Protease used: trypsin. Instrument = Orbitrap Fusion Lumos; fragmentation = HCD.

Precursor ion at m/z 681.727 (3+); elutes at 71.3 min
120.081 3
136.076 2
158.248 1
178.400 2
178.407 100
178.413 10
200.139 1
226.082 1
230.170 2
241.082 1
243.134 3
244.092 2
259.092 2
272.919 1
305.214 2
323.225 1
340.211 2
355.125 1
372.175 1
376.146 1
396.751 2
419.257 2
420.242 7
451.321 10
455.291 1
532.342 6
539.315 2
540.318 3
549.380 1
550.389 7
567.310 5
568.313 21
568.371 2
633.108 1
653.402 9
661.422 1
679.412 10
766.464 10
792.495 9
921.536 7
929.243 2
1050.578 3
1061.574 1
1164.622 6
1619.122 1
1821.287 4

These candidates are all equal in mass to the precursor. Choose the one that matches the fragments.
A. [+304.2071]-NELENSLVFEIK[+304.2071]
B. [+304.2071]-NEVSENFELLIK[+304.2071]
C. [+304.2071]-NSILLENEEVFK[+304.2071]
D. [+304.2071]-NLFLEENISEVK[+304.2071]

(D)

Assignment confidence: very strong
Fragment annotation:
ion	m/z
imm. F	120.081
cleaved tag	305.214
int(LEE)	372.175
b1	419.257
y1	451.321
b2	532.342
y2	550.389
y3-H2O	661.422
b3	679.412
y4	766.464
b4	792.495
b5	921.536
b6	1050.578
b7	1164.622